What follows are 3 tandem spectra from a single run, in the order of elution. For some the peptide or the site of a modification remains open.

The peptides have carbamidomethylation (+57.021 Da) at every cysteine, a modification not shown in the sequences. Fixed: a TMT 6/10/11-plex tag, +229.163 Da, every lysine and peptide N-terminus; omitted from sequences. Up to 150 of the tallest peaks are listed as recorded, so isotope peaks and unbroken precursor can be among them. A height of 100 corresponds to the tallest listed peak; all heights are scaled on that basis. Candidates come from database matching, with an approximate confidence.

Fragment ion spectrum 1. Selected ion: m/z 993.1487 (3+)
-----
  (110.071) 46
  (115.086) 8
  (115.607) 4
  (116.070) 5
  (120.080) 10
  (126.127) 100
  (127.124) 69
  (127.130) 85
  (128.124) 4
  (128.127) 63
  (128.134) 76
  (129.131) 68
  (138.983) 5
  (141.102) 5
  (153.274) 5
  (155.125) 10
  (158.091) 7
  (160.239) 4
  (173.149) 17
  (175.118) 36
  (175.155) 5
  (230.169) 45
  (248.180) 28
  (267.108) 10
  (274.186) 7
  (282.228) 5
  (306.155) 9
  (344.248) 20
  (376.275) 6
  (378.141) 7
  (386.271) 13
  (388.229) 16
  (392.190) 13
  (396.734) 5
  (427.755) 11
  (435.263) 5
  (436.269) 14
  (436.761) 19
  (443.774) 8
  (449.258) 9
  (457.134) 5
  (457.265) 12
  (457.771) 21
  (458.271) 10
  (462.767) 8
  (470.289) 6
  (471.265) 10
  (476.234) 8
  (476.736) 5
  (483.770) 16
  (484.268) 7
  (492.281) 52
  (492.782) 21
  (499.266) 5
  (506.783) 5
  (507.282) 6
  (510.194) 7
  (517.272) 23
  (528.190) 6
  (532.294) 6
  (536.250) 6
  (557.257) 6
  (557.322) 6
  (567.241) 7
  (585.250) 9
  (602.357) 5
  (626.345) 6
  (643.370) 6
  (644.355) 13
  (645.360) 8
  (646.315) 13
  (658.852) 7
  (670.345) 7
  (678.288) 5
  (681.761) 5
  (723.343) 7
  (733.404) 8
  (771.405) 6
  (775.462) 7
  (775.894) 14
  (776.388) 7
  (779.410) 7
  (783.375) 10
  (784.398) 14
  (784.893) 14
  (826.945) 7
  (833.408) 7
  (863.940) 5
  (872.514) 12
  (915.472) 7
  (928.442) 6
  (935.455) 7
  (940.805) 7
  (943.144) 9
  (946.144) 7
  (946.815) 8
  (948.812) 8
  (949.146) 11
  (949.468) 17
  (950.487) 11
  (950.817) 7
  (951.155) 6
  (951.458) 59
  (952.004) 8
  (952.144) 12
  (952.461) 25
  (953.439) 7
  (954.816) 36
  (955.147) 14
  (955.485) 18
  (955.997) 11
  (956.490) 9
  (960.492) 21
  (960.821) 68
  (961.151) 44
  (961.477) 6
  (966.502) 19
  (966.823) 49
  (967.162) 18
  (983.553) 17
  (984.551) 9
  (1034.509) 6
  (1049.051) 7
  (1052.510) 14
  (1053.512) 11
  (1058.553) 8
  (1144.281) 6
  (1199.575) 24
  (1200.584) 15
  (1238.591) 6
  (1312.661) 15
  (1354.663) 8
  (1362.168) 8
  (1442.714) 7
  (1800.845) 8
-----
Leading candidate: RTSSPRS[+79.9663]PPSSSEIFTPAHEENVR
Confidence: highly likely, 95%
Share of listed intensity explained: 62%
From protein: Mapk-regulated corepressor-interacting protein 1 (MCRIP1, C9JLW8)
Ions assigned: 126.127 tag reporter, 127.130 tag reporter, 128.134 tag reporter, 127.124 tag reporter, 129.131 tag reporter, 960.821 parent-98^3 isotope, 128.127 tag reporter, 951.458 y8, 492.281 b7-98^2, 110.071 imm. H, 230.169 tag ion, 961.151 parent-98^3 2nd isotope, 175.118 y1, 952.461 y8 isotope, 1199.575 y10, 517.272 y4, 960.492 parent-98^3, 492.782 b7-98^2 isotope, 457.771 b6^2, 983.553 b7-98, 388.229 y3, 1200.584 y10 isotope, 1312.661 y11, 1052.510 y9, 784.893 b13-98^2 isotope, 784.398 b13-98^2, 644.355 b4-17, 392.190 y6^2, 646.315 y5, 386.271 b1, 1053.512 y9 isotope, 783.375 y6, 120.080 imm. F, 458.271 b6^2 isotope, 449.258 b6-17^2, 585.250 int PPSSSE, 984.551 b7-98 isotope, 306.155 int PAH, 645.360 b4-17 isotope, 476.234 y8^2, 510.194 int HEEN, 158.091 y1-17, 274.186 y2, 1049.051 b18-98^2, 1034.509 y9-18, 557.322 b3-17, 470.289 b2-17, 643.370 b4-18, 961.477 parent-98^3 3rd isotope, 476.736 y8^2 isotope, 499.266 y4-18, 128.124 tag reporter

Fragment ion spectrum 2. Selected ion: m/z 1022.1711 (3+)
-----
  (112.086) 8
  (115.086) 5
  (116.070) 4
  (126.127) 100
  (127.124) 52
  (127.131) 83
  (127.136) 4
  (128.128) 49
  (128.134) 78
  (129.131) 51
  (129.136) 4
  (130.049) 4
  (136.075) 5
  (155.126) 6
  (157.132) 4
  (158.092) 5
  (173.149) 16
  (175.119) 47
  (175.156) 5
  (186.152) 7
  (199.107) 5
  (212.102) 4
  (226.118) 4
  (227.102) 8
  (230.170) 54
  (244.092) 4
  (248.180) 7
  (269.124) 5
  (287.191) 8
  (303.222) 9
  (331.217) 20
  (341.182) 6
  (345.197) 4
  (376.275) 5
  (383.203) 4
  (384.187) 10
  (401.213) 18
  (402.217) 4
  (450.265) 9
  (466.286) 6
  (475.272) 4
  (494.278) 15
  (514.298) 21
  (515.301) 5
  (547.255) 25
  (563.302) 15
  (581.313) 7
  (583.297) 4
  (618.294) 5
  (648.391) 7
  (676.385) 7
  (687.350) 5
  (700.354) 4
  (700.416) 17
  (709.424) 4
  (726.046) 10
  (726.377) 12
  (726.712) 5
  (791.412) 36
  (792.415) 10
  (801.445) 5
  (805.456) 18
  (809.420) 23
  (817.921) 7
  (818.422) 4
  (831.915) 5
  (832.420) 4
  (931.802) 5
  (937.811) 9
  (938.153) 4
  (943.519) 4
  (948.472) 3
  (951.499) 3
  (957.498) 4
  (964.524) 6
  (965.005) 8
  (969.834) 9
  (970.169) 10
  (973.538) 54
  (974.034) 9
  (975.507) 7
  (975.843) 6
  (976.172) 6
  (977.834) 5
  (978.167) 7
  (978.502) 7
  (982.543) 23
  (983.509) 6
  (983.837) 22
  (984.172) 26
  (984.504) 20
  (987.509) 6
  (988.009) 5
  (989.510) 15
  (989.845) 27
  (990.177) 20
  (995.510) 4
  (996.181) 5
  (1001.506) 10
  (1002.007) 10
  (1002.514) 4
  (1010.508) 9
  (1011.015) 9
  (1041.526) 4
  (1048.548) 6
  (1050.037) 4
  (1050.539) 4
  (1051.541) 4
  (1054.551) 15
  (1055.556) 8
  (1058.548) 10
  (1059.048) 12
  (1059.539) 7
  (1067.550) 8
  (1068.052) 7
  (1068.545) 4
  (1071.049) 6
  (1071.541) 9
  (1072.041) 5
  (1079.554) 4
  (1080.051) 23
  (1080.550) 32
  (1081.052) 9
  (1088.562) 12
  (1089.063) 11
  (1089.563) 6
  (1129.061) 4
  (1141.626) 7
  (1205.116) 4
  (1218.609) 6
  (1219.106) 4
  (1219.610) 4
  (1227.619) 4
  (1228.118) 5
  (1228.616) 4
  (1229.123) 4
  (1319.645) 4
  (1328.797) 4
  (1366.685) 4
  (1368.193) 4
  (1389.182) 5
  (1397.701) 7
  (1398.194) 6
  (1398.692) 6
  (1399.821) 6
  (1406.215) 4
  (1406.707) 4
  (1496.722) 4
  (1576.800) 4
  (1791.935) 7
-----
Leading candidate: TYSIDGPNAS[+79.9663]RPQSARPSINEIPER
Confidence: more likely than not, 80%
Could also be: TYS[+79.9663]IDGPNASRPQSARPSINEIPER, less likely, 10%
The fragments leave the site open.
From protein: Erbin (ERBIN, Q96RT1)
Ions assigned (best match): 126.127 tag reporter, 127.131 tag reporter, 128.134 tag reporter, 230.170 tag ion, 127.124 tag reporter, 129.131 tag reporter, 128.128 tag reporter, 175.119 y1, 791.412 b5-18, 989.845 parent-98^3 isotope, 809.420 b5, 514.298 y4, 990.177 parent-98^3 2nd isotope, 331.217 b1, 401.213 y3, 494.278 b2, 563.302 b3-18, 989.510 parent-98^3, 1054.551 y9, 792.415 b5-18 isotope, 384.187 y3-17, 303.222 a1, 1055.556 y9 isotope, 112.086 imm. R-17, 581.313 b3, 676.385 b4-18, 466.286 a2, 158.092 y1-17, 269.124 int GPN, 515.301 y4 isotope, 136.075 imm. Y, 687.350 b11-98^2, 957.498 y8, 127.136 tag reporter, 402.217 y3 isotope, 1576.800 y14-17, 1079.554 y20-98^2, 383.203 y3-18, 129.136 tag reporter

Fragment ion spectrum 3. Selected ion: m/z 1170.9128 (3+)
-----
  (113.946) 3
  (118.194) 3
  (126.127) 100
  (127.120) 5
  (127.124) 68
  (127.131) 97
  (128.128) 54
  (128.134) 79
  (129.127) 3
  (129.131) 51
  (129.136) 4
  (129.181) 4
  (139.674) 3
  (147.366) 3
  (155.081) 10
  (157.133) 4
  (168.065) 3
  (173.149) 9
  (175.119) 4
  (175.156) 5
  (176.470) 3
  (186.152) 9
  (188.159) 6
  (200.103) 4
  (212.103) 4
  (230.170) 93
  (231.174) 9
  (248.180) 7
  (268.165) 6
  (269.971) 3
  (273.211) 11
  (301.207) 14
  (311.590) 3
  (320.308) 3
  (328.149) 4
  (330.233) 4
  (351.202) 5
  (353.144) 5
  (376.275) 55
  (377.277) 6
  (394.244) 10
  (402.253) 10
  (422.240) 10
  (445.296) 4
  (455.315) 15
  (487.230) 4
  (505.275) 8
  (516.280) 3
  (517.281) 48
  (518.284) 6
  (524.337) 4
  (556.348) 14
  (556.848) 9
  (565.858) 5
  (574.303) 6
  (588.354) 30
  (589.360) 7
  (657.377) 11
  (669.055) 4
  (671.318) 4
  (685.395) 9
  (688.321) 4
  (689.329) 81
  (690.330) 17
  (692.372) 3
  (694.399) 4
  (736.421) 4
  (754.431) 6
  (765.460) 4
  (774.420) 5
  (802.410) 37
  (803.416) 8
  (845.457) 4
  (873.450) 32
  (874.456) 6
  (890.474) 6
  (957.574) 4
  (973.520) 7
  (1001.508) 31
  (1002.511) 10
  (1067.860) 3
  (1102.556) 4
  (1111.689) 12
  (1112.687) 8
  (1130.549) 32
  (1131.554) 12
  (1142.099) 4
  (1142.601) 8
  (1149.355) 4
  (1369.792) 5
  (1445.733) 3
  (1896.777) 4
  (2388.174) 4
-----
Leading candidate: ATDGDLAQEPGPGLTFEDSGNPKS[+79.9663]PDK
Confidence: almost certain, 99%
Share of listed intensity explained: 86%
From protein: Trinucleotide repeat-containing gene 18 protein (TNRC18, O15417)
Ions assigned: 126.127 tag reporter, 127.131 tag reporter, 230.170 tag ion, 689.329 b5, 128.134 tag reporter, 127.124 tag reporter, 376.275 y1, 128.128 tag reporter, 129.131 tag reporter, 517.281 b3, 802.410 b6, 1130.549 b9, 873.450 b7, 1001.508 b8, 588.354 y3, 690.330 b5 isotope, 455.315 int PK, 556.348 y6-98^2, 301.207 b1, 1131.554 b9 isotope, 1111.689 y6-98, 657.377 y4-98, 273.211 a1, 402.253 b2, 155.081 int PG, 1002.511 b8 isotope, 422.240 int PGPGL, 685.395 y9-98^2, 556.848 y6-98^2 isotope, 231.174 tag ion isotope, 1112.687 y6-98 isotope, 1142.601 y18-98^2 isotope, 803.416 b6 isotope, 589.360 y3 isotope, 518.284 b3 isotope, 874.456 b7 isotope, 377.277 y1 isotope, 268.165 int PGL, 574.303 b4, 127.120 tag reporter, 774.420 a6, 1369.792 y9-98, 671.318 b5-18, 129.136 tag reporter, 1142.099 y18-98^2, 845.457 a7, 1102.556 a9, 212.103 int NP, 200.103 int AQ, 516.280 int PGLTF, 129.127 tag reporter

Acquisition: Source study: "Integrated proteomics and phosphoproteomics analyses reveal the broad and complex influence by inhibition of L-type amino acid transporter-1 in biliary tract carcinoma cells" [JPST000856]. The sample was sourced from Homo sapiens. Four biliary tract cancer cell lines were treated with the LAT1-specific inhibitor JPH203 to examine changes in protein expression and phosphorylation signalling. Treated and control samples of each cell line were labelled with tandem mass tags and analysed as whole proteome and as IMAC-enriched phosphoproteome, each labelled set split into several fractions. Conditions of this sample: strain: HuCCT1; material: biliary tract cancer cells; extract: IMAC phosphopeptide enrichment. The protease here was trypsin. Source instrument: Q Exactive.